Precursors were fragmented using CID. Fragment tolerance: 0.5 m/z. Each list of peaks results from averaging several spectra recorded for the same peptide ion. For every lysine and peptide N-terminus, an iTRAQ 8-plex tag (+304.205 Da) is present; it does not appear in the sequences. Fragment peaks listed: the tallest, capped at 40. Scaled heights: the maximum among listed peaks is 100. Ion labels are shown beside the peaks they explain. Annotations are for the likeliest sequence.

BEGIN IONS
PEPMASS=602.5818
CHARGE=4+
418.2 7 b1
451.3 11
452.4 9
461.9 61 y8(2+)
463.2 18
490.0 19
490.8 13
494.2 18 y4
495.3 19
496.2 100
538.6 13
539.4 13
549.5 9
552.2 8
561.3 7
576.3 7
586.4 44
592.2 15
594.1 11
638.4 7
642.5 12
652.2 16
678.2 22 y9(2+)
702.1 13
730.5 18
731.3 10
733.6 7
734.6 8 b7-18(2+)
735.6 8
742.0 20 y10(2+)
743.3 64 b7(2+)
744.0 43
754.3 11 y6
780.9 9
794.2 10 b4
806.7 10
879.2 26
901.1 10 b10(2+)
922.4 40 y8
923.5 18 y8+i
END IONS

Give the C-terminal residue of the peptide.
Arginine (R)

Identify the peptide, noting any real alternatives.
IFDNMQKPAFIFDGR
How sure: very high, 99%

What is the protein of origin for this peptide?
UDP-glucose 6-dehydrogenase 4 (UGD4, Q9FM01), residues 433 to 447.

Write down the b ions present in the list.
b1, b4, b7 and b10.

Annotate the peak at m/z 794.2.
m/z 794.2 corresponds to b4, i.e. the first 4 residues (IFDN), charge 1+.